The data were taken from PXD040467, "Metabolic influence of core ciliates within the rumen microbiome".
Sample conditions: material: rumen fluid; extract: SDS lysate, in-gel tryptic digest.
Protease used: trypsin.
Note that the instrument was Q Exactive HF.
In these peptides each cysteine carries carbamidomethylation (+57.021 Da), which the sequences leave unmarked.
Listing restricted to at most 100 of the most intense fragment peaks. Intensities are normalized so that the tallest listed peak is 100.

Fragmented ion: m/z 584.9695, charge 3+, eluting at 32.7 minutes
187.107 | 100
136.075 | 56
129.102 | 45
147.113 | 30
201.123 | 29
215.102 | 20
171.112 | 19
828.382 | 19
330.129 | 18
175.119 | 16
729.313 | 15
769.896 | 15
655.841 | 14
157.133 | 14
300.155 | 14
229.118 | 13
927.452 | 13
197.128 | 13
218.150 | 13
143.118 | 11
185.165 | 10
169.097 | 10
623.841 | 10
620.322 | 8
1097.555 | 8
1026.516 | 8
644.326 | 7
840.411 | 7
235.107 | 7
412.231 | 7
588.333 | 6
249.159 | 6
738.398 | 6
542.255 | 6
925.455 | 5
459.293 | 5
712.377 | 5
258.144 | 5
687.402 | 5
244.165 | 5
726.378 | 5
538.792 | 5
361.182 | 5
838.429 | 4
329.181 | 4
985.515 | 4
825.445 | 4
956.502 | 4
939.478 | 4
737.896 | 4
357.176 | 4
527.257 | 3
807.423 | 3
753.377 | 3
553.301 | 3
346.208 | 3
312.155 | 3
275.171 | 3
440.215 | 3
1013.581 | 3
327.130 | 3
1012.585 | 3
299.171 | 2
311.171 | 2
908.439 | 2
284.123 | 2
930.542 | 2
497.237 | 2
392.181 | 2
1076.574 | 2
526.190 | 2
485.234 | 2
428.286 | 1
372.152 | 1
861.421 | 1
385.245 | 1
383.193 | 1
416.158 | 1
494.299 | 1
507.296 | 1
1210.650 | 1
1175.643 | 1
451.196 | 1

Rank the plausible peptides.
DVDIAYM[+15.9949]NKVELQAK
Certainty: 99%
Alternative assignments: none found

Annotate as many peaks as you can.
a2+ = 187.107, imm(Y) = 136.075, y1-H2O+ = 129.102, y1+ = 147.113, y2-NH3+ = 201.123, b2+ = 215.102, b3+ = 330.129, y13++ = 769.896, y11++ = 655.841, DIA internal = 300.155, DI internal = 229.118, y2+ = 218.150, y11-CH4SO++ = 623.841, y10++ = 620.322, AY internal = 235.107, y5+ = 588.333, y13-CH4SO++ isotope = 738.398, y4+ = 459.293, y12++ = 712.377, y6+ = 687.402, y9++ = 538.792, y3-NH3+ = 329.181, y13-CH4SO++ = 737.896, y3+ = 346.208, y9+ = 1076.574, y10-CH4SO+ = 1175.643

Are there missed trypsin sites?
The chain stayed uncut after K9, which makes 1.

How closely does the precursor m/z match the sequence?
The expected m/z is 584.9661, making the error +5.9 ppm.